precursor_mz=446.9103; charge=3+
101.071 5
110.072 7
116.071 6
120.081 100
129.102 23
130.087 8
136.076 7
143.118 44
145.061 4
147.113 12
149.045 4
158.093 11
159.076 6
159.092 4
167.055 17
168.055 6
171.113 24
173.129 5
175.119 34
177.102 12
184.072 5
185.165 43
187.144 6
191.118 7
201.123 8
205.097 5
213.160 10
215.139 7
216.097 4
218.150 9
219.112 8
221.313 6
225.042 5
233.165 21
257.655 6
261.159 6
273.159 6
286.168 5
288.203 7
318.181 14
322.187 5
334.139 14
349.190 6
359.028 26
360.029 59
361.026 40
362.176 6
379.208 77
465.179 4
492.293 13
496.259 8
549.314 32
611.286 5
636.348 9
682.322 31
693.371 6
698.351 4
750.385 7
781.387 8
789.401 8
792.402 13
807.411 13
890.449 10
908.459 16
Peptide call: VAFITGGGSGIGFR (prob. 99%)
Mods: none
Formula: C61H95N17O17
Backbone bonds with an ion: 12 of 13
From protein: Peroxisomal 2,4-dienoyl-CoA reductase [(3E)-enoyl-CoA-producing] (DECR2, Q9NUI1)
Precursor neutral mass: 1337.709 Da
Residues the ladder does not order: V1-A2
Fragment matches: [(120.081, "imm F"), (379.208, "y3"), (143.118, "a2"), (175.119, "y1"), (549.314, "y5"), (171.113, "b2"), (233.165, "internal FI-CO"), (908.459, "y10"), (318.181, "b3"), (807.411, "y9"), (492.293, "y4"), (177.102, "internal GF-CO"), (158.093, "y1-NH3"), (890.449, "y10-H2O"), (636.348, "y6"), (789.401, "y9-H2O"), (219.112, "internal AF"), (750.385, "y8"), (191.118, "internal AF-CO"), (215.139, "internal IT"), (261.159, "internal FI"), (187.144, "internal IT-CO"), (159.076, "internal TG"), (693.371, "y7"), (322.187, "y2"), (205.097, "internal GF"), (216.097, "internal TGG"), (145.061, "internal GS")]

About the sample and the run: Taxon: Homo sapiens. Recorded for this sample: material: liver tissue; method: LC-MS/MS, Q Exactive HF. Protease: trypsin. The spectra were recorded with HCD fragmentation.